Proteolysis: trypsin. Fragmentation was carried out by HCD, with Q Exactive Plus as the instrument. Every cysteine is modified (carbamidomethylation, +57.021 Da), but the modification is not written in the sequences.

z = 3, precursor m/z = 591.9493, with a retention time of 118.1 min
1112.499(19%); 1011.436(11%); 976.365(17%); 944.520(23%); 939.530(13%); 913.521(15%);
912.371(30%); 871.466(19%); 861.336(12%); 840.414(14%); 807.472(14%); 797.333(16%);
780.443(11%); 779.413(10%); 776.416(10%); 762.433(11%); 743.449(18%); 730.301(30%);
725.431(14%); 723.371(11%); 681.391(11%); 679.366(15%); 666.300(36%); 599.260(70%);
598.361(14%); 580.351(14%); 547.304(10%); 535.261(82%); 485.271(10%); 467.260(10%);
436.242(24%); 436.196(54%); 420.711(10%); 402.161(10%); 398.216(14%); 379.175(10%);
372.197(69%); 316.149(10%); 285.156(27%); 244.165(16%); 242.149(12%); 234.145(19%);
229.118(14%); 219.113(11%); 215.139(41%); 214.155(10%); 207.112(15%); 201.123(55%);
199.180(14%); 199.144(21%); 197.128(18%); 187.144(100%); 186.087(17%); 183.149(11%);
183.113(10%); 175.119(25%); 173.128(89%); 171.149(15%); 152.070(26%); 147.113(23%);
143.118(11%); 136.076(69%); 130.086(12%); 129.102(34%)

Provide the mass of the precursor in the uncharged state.
Evaluating 3 × (m/z − 1.00728) gives 1772.826 Da.

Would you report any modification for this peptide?
Yes. Present: oxidation on M15.

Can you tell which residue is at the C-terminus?
Arginine, symbol R.

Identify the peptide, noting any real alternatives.
TVVGQITVDMMYGGM[Oxidation]R
Estimated probability: 0.99

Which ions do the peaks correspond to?
immonium Y (136.076) | a2 (173.128) | y1 (175.119) | b2-H2O (183.113) | b2 (201.123) | internal VGQ (285.156) | internal TVD (316.149) | y4-CH4SO (372.197) | y3 (379.175) | y4 (436.196) | b5-H2O (467.260) | b5 (485.271) | y5-CH4SO (535.261) | y5 (599.260) | y6-CH4SO (666.300) | b7-H2O (681.391) | y6 (730.301) | y7 (861.336) | y8-CH4SO (912.371) | y8 (976.365) | y9-CH4SO (1011.436)

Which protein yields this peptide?
Citrate synthase, mitochondrial (Cs, Q9CZU6), residues 58 to 73 (other genes whose proteins hold it: 1).

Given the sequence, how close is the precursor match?
The expected m/z is 591.9493, making the error +0.1 ppm.

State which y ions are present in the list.
y1, y3, y4, y5, y6, y7 and y8.